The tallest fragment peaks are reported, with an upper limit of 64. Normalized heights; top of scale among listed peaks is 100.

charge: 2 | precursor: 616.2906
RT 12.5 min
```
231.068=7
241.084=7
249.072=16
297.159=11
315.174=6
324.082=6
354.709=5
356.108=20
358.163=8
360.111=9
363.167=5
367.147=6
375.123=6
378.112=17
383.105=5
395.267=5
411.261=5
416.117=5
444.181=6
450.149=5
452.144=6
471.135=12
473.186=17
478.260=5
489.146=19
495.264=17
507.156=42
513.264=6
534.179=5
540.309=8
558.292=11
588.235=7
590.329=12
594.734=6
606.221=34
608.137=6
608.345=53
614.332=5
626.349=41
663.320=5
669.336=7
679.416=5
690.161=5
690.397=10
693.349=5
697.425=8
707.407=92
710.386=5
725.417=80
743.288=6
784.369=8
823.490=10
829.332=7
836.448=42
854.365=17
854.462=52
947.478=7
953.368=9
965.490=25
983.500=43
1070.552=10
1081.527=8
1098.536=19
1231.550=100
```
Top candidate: EGKPTIVEEDD
Confidence: confident
Mods: none | Formula: C51H82N12O23 | Mass error: +4.1 ppm | Cleavages seen: 6 of 10 | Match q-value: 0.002 | From protein: DnaJ homolog subfamily C member 8 (DNAJC8, O75937) | Taxon: Homo sapiens
Assignments:
249.072: y2
297.159: b3-H2O
378.112: y3
411.261: internal PTIV
473.186: internal VEED
489.146: y4-H2O
495.264: b5-H2O
507.156: y4
513.264: b5
606.221: y5
608.345: b6-H2O
626.349: b6
697.425: a7
707.407: b7-H2O
725.417: b7
836.448: b8-H2O
854.462: b8
965.490: b9-H2O
983.500: b9
1098.536: b10

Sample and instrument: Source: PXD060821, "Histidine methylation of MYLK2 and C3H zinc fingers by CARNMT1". The study covers Caenorhabditis elegans and Homo sapiens. Sample conditions: strain: Flp-In T-REx 293 (HEK293-derived). The protease here was trypsin. MS instrument: timsTOF Pro.